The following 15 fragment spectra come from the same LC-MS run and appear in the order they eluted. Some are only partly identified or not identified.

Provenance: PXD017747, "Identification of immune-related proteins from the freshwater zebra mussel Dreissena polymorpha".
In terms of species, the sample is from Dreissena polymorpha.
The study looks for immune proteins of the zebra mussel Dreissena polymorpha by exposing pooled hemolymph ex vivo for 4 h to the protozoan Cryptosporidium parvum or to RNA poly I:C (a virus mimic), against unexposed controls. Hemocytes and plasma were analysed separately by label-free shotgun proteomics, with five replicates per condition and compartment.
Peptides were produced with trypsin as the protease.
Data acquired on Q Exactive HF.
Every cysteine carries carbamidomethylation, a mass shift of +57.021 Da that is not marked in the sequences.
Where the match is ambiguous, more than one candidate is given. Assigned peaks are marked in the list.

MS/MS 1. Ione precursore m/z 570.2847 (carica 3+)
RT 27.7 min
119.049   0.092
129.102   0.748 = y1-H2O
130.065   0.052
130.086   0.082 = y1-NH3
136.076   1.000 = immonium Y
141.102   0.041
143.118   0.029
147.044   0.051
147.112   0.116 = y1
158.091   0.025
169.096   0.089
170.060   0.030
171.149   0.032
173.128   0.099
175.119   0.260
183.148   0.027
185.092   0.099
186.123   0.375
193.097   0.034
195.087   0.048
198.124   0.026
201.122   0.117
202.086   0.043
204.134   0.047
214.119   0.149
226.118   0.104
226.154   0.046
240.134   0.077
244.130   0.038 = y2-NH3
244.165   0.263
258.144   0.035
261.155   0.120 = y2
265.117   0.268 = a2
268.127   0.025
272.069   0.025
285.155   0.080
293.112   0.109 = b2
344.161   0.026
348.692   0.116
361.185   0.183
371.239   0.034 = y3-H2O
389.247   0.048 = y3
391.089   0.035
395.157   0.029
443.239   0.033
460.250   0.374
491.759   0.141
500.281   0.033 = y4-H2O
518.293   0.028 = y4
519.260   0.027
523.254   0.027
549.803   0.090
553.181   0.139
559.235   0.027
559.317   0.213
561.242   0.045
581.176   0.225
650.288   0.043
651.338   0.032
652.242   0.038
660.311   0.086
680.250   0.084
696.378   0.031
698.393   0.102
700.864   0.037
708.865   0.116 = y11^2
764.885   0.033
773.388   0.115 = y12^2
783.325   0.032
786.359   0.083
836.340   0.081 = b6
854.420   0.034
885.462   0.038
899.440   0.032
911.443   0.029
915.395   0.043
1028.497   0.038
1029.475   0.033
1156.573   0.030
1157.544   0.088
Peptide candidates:
1. YEEEREIEIEKNK (0.95)
PTMs: none
Explained intensity: 36%
Cleavages seen: 7 of 12

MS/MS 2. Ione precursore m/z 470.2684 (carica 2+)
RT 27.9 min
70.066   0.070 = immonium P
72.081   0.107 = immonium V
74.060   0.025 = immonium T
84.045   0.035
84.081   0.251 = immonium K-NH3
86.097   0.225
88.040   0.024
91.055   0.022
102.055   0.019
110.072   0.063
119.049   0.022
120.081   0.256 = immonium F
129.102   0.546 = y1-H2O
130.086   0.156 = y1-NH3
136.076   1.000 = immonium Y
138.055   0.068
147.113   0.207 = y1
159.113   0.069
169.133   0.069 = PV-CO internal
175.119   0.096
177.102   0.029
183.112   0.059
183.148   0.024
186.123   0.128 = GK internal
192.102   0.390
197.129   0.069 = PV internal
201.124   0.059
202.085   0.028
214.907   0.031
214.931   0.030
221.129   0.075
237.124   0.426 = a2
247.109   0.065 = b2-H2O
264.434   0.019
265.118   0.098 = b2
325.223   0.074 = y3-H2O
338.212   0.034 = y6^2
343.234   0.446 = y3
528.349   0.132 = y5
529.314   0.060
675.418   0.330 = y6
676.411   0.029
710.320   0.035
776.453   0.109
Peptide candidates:
1. YTFGKPVK (0.85)
PTMs: none
Explained intensity: 73%
Cleavages seen: 4 of 7

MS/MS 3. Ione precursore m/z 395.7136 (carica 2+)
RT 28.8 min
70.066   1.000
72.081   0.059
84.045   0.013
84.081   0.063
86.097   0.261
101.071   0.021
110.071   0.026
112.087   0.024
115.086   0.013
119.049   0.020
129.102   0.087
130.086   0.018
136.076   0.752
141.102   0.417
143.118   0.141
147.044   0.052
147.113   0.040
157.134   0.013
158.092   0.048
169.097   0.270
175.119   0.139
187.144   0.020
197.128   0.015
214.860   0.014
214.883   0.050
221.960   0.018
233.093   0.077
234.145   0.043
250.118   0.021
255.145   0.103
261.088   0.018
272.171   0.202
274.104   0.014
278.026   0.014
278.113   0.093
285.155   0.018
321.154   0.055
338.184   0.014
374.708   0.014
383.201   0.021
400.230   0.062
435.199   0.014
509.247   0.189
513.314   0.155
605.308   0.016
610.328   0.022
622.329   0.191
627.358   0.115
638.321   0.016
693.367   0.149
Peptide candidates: no confident match

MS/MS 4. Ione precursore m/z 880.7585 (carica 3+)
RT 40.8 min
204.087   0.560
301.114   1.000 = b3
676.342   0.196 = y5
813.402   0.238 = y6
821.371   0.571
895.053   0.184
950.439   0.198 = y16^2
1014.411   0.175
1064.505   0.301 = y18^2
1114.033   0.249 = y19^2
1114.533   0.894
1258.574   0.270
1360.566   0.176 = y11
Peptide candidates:
1. GDQIVLDEKGPKDDETSHEVLCR (0.90)
PTMs: only the fixed ones
Explained intensity: 47%
Cleavages seen: 7 of 22

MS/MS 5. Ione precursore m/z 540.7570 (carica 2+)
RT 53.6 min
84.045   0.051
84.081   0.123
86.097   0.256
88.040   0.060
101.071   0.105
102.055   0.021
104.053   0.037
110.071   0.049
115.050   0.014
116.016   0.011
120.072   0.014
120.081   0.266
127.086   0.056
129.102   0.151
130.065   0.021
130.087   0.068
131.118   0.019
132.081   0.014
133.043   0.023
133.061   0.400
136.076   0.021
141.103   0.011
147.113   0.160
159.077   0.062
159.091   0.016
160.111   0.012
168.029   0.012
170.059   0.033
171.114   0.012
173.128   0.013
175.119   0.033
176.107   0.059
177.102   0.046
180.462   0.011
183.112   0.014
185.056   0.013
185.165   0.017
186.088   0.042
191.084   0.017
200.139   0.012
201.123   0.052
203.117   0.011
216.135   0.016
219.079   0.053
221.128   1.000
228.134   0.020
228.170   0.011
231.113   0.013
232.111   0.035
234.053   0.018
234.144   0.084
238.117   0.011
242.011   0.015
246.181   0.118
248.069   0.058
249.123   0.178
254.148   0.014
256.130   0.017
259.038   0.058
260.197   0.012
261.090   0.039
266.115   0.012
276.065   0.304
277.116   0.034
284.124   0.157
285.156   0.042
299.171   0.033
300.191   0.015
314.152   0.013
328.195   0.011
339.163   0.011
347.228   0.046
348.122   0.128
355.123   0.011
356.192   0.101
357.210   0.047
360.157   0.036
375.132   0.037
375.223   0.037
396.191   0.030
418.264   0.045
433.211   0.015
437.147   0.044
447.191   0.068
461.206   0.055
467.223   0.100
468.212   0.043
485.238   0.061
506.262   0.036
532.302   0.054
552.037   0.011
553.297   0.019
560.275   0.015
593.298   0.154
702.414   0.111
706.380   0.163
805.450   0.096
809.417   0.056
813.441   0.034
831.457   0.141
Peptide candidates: unknown

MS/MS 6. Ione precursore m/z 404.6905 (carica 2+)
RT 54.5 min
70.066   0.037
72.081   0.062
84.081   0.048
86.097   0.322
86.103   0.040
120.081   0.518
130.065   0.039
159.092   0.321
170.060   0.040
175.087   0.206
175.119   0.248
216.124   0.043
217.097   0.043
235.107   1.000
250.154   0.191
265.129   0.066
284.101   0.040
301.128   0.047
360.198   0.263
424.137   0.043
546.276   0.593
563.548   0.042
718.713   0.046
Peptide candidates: unidentified

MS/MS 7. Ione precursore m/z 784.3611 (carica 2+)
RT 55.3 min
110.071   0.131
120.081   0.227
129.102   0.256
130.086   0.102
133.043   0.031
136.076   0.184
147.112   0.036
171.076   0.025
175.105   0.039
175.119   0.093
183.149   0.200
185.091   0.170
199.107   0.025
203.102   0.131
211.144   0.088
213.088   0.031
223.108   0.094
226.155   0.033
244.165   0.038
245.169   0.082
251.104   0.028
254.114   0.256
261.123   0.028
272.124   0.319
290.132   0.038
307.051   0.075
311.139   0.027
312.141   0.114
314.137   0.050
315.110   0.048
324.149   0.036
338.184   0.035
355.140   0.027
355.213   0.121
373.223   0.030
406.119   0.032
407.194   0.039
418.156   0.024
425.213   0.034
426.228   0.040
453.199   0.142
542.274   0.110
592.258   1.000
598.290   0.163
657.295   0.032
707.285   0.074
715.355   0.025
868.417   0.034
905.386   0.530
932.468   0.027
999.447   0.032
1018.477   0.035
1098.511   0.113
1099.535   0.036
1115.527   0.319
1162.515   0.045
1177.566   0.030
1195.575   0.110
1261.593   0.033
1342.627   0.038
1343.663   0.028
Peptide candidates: unknown

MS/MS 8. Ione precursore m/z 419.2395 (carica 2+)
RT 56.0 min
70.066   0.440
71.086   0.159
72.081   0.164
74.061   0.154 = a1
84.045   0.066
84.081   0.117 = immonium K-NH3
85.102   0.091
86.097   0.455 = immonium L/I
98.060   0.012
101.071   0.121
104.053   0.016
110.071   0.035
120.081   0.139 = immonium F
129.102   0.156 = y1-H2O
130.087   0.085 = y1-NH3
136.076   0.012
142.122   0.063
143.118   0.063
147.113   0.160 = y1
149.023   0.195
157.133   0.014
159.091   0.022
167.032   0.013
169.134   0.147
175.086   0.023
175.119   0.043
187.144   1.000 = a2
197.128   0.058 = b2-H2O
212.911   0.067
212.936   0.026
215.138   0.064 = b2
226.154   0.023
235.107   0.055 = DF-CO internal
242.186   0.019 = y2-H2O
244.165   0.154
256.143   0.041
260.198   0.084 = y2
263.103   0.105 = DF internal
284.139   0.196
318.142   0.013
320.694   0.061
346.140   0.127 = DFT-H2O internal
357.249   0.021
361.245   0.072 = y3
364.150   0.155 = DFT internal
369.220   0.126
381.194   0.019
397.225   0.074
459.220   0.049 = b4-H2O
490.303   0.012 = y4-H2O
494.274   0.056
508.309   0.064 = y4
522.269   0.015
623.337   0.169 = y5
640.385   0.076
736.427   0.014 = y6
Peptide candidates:
1. TIDFTIK (0.95)
PTMs: none
Explained intensity: 55%
Cleavages seen: 6 of 6

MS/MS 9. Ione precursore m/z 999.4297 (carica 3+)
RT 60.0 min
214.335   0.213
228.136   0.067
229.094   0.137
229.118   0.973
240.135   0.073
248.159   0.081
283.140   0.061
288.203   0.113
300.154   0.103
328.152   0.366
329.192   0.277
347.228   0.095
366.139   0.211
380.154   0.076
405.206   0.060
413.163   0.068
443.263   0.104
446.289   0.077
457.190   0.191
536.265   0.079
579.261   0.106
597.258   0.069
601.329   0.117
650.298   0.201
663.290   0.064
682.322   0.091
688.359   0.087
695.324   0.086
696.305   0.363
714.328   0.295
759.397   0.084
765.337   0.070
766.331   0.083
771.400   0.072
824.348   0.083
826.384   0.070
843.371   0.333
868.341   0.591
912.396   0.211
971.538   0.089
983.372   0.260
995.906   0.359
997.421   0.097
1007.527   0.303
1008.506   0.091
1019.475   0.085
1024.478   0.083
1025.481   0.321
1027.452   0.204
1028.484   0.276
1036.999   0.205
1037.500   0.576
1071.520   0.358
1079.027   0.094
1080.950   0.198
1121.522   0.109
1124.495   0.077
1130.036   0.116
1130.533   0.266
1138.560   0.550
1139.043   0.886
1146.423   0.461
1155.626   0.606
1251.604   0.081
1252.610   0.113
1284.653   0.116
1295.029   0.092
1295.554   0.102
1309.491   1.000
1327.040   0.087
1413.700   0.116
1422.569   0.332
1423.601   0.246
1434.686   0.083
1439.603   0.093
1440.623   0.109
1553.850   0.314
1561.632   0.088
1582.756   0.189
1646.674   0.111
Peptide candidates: not identified

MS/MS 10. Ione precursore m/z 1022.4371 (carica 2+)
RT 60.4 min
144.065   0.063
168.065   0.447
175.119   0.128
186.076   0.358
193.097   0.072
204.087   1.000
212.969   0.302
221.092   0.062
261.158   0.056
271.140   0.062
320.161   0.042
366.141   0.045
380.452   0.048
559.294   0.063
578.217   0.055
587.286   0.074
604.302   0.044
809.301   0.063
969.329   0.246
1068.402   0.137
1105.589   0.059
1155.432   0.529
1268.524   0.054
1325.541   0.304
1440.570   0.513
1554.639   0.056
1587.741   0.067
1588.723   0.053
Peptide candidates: no peptide assigned

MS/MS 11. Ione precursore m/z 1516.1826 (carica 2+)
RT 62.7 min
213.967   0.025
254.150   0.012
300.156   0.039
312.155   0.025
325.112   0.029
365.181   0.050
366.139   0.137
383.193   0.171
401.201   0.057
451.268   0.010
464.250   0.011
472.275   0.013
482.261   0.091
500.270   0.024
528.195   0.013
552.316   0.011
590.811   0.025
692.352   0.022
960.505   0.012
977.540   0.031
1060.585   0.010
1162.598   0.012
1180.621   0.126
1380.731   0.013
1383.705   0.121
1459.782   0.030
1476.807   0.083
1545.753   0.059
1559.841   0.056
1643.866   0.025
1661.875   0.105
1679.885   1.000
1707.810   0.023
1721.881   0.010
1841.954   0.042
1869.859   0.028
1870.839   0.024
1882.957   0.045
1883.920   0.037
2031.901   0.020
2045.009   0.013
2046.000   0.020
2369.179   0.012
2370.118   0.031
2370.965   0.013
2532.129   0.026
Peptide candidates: unknown

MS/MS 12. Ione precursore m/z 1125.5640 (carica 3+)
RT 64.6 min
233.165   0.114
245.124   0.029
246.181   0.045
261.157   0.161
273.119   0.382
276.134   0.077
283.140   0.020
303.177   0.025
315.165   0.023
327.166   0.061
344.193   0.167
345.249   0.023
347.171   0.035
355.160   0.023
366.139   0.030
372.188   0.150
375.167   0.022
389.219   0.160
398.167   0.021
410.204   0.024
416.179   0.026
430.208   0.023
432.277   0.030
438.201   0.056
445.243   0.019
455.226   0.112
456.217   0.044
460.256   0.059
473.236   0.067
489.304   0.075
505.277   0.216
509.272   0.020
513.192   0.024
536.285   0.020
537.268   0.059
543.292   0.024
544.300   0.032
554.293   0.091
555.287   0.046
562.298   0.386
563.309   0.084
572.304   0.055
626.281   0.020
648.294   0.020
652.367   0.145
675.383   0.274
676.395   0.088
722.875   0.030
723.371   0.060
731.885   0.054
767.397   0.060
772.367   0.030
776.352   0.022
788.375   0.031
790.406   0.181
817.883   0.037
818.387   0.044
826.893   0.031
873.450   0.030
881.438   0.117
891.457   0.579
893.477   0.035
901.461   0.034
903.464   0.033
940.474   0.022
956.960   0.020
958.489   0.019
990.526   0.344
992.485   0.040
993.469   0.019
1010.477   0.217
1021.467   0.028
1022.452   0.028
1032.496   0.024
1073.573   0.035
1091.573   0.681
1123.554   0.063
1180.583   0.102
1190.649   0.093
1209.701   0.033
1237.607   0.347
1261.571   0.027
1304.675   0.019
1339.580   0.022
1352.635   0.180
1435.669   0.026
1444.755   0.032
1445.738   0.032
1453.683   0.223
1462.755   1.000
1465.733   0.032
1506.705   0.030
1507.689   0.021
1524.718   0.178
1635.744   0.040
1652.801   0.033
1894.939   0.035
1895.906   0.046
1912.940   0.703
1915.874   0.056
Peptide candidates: unassigned

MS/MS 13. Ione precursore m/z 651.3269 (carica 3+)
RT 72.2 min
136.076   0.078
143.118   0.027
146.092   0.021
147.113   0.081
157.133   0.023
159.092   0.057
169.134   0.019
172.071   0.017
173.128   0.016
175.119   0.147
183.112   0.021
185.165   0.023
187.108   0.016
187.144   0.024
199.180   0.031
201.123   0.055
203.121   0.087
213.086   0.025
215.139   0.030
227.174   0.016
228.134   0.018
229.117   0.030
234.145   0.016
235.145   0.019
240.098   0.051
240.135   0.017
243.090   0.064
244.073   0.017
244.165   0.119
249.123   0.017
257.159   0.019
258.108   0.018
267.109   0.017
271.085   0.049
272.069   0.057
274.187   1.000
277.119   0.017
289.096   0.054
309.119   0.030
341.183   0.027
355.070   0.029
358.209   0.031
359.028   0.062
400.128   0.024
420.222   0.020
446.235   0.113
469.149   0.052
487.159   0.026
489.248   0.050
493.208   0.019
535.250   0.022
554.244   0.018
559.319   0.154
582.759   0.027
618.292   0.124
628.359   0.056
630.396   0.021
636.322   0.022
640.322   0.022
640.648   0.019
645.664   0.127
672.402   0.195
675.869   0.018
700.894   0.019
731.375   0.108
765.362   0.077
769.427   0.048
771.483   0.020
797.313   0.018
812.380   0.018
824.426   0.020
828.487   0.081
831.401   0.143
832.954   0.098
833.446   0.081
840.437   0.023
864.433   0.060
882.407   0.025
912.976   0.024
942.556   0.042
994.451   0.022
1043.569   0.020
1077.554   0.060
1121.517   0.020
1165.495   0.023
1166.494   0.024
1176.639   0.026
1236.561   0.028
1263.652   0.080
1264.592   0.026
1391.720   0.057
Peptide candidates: none found

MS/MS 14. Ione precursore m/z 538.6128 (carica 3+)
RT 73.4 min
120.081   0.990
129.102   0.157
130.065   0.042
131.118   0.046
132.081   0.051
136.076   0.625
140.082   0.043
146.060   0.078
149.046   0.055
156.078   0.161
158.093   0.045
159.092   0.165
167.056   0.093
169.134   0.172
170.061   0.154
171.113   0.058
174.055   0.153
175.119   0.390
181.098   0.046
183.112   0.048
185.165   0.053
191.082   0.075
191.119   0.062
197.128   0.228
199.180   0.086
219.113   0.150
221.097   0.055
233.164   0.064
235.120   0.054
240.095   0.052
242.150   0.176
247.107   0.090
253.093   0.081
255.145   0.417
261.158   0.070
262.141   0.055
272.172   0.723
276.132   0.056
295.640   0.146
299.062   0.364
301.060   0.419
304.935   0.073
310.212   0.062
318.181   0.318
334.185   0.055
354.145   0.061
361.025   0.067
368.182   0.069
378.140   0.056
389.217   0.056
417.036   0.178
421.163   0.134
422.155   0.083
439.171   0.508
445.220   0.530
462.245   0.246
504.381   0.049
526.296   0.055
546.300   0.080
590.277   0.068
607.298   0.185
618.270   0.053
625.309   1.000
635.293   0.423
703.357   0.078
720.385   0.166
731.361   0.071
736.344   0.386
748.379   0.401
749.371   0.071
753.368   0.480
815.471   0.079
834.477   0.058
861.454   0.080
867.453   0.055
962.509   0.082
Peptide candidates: no reliable match

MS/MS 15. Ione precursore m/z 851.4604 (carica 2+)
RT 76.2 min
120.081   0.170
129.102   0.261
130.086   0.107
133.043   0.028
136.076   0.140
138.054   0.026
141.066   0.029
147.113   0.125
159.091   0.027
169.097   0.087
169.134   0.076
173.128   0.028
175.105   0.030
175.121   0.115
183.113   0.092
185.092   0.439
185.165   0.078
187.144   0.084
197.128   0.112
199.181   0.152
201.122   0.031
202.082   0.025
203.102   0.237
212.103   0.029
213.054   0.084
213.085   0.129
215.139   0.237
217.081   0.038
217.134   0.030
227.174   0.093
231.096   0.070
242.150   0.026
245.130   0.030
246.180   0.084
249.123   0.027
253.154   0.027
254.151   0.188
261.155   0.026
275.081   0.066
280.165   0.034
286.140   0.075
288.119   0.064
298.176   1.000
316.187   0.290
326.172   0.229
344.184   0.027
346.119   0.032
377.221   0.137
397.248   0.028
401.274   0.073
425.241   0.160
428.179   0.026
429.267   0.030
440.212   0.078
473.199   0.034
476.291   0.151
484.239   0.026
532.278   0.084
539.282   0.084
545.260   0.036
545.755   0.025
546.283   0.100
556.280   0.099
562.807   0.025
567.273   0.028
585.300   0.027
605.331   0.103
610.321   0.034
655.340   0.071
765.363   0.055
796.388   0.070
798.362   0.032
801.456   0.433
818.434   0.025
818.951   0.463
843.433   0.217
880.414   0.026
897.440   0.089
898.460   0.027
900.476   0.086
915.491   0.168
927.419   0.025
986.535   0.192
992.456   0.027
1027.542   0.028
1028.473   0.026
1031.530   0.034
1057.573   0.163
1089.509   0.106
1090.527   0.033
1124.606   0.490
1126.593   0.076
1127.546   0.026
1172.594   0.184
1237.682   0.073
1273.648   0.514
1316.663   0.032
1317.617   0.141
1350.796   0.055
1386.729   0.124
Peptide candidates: unassigned